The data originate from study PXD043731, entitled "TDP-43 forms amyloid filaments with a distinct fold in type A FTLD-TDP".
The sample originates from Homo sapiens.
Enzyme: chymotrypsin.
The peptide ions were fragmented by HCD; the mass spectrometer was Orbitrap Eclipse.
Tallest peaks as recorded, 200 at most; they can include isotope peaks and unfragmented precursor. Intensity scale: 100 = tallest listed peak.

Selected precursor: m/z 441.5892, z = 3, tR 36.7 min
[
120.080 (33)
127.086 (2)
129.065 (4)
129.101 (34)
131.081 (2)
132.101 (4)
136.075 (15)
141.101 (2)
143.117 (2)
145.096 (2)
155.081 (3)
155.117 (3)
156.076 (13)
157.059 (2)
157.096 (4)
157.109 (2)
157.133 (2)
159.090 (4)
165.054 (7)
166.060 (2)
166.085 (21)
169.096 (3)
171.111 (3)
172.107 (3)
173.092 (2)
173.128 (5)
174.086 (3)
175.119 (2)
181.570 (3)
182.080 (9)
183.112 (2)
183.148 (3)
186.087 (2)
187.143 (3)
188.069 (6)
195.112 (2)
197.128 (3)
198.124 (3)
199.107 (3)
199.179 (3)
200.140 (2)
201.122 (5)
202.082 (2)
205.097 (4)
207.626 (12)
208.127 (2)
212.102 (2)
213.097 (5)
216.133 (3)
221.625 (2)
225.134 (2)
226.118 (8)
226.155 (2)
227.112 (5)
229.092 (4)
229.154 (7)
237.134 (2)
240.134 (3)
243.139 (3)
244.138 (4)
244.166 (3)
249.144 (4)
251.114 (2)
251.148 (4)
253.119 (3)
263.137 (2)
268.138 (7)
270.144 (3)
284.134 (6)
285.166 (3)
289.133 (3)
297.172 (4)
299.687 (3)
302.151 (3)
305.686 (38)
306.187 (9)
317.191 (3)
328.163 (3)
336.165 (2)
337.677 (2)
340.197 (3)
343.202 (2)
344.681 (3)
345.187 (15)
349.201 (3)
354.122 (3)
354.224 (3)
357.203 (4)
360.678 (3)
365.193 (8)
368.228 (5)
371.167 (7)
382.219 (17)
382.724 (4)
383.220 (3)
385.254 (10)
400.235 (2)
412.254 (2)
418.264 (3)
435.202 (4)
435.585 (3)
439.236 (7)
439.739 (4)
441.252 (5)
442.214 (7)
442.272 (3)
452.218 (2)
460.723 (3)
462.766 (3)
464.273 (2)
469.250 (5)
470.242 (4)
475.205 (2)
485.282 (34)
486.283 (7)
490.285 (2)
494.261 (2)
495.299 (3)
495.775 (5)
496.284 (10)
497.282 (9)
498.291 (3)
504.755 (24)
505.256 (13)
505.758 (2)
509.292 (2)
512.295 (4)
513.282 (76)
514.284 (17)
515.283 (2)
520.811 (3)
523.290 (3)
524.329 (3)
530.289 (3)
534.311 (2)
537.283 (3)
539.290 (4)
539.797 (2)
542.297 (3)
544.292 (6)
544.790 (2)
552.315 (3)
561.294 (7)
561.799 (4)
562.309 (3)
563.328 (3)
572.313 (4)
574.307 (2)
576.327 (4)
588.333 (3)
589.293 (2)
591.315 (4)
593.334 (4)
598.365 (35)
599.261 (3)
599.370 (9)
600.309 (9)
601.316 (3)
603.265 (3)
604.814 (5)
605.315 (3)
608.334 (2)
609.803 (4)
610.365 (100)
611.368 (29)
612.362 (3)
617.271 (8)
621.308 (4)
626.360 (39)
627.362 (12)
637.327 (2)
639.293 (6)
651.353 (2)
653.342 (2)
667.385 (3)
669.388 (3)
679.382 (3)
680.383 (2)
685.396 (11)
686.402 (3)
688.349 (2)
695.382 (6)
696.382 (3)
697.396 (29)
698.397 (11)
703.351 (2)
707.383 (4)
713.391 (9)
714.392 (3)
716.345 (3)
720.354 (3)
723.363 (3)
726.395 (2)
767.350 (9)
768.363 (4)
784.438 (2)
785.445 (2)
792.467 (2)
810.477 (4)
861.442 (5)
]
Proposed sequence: SRTPALSPQRPL, 99%
Calculated mass: 1321.7466 Da; Precursor error: -0.7 ppm; Explained intensity: 52%; Bonds covered: 9 of 11; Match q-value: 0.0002; From protein: Synapsin-2 (SYN2, Q92777); Organism: Homo sapiens; Stretches of unproven order: S1-R2, P8-Q9
Fragment matches: 610.365 [y5+]; 513.282 [b5+]; 626.360 [b6+]; 305.686 [y5++]; 598.365 [a6+]; 485.282 [a5+]; 611.368 [y5+ 13C]; 697.396 [y6+]; 514.284 [b5+ 13C]; 382.219 [PQR internal]; 345.187 [b3+]; 627.362 [b6+ 13C]; 685.396 [a7+]; 698.397 [y6+ 13C]; 385.254 [y3+]; 496.284 [y4-NH3+]; 713.391 [b7+]; 599.370 [a6+ 13C]; 306.187 [y5++ 13C]; 226.118 [PQ internal]; 486.283 [a5+ 13C]; 229.154 [y2+]; 695.382 [b7-H2O+]; 173.128 [LS-CO internal]; 227.112 [b2-NH3+]; 201.122 [LS internal]; 368.228 [y3-NH3+]; 469.250 [SPQR internal]; 244.138 [b2+]; 539.290 [b10-NH3++]; 297.172 [y5-NH3++]; 132.101 [y1+]; 593.334 [y5-NH3+]; 810.477 [y7+]; 357.203 [b7++]; 686.402 [a7+ 13C]; 317.191 [a3+]; 383.220 [PQR internal 13C]; 198.124 [PQ-CO internal]; 199.107 [TP internal]; 285.166 [QR internal]; 714.392 [b7+ 13C]; 340.197 [y6-H2O++]; 171.111 [TP-CO internal]; 270.144 [TPA internal]; 696.382 [b7-H2O+ 13C]; 435.585 [prec-H2O+++]; 679.382 [y6-H2O+]; 349.201 [y6++]; 495.299 [y4-H2O+]; 328.163 [b3-NH3+]; 169.096 [PA internal]; 183.112 [LS-H2O internal]; 792.467 [y7-H2O+]; 141.101 [PA-CO internal]; 221.625 [b4++]; 680.383 [y6-H2O+ 13C]; 539.797 [b10-NH3++ 13C]; 515.283 [b5+ 13C2]